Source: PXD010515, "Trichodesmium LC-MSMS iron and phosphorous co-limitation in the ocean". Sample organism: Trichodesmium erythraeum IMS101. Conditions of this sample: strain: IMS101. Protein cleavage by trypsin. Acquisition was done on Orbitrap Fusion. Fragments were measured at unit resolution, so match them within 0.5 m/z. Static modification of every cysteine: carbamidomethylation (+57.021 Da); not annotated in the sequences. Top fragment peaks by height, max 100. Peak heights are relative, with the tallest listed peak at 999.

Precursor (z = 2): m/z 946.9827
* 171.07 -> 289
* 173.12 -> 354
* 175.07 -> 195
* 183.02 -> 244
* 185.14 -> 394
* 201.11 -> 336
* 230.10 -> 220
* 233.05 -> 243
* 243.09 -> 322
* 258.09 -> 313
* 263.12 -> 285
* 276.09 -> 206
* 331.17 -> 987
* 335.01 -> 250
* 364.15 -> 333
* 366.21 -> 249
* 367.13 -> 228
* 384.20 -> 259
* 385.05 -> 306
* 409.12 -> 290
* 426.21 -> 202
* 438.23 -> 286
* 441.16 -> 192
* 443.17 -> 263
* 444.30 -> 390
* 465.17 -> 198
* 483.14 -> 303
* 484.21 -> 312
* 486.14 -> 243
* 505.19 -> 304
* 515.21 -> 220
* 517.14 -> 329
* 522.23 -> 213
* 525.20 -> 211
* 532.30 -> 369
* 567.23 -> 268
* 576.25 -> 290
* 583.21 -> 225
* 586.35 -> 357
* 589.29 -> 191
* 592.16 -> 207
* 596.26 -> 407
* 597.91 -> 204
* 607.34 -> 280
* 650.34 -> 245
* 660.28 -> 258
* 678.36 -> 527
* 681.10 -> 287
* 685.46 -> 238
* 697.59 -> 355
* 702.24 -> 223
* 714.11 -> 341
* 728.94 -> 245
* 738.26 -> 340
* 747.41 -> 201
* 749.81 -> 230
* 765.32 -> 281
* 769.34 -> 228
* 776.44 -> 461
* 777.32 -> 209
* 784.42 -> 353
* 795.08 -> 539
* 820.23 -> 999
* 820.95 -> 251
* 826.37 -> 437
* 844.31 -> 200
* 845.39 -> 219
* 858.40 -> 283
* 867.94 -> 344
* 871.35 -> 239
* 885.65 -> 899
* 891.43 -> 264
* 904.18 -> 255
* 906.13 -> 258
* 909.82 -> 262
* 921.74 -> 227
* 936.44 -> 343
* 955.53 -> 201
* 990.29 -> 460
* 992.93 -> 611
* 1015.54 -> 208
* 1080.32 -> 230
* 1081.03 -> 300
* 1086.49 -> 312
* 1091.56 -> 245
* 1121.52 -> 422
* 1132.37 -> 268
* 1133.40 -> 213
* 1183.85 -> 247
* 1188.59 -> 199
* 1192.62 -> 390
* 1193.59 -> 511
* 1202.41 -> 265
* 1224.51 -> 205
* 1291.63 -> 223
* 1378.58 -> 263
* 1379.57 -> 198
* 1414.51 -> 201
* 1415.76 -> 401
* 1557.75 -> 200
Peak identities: y3 +PSK 331.17, y4 +L 444.30, y6 +FS 678.36, y10 1121.52, y11 +A 1192.62, y12 +V 1291.63, y13 +S 1378.58, b2 +TV 201.11, b5 +EAN 515.21, y4-H2O 426.21, b2-H2O 183.02, a2 173.12, y13 M+1 1379.57
Ranked matches:
  TVEANSVASQLDFSLPSK, 0.99
Modified residues: none | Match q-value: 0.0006 | Observed mass: 1891.951 Da | Residues whose order the peaks leave open: T1-V2, E3-N5, S9-D12, F13-S14, P16-K18